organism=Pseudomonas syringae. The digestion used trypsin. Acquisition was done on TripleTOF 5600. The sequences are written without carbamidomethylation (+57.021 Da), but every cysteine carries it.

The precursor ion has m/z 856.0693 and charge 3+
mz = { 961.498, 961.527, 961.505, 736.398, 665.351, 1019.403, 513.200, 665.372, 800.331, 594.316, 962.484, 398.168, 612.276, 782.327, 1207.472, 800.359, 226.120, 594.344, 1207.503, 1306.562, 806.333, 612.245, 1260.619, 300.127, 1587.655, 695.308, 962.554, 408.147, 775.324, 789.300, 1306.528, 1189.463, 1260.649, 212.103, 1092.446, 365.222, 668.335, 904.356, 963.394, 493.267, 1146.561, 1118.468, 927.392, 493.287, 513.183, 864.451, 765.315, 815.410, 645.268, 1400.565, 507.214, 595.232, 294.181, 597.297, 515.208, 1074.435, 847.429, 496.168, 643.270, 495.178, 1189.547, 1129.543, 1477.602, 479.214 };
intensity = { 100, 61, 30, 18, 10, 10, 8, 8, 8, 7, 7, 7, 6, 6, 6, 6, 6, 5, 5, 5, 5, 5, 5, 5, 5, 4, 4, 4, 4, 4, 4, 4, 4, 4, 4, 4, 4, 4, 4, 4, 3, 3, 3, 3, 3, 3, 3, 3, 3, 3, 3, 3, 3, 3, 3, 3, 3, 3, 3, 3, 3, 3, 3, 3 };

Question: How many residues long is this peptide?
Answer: Number of residues: 25.

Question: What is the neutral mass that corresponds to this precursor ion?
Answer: The neutral mass is 2565.186 Da, from (m/z − 1.00728) × 3.

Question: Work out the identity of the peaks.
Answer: y2 294.18, int NGQ 300.13, y3 365.22, int PNAD 398.17, y5 493.27, y6 594.32, y7 665.37, y8 736.40, b8-H2O 782.33, b8 800.33, y9-NH3 847.43, y9 864.45, y10 961.51, b9 963.39, b10-H2O 1074.44, b10 1092.45, y12-NH3 1129.54, b11-H2O 1189.46, y23++ 1189.55, b11 1207.47, y13 1260.62, b12 1306.53, b14 1477.60, b15-H2O 1587.66

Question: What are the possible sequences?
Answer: {"STPNADDVYEDVNGQPQAATGAAFK": "confident, 99%"}

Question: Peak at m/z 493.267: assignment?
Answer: mz=493.267; ion=y5; description=the last 5 residues (GAAFK), charge 1+

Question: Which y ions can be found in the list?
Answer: y2, y3, y5, y6, y7, y8, y9, y10, y13 and y23.

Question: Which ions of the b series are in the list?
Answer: b8, b9, b10, b11, b12 and b14.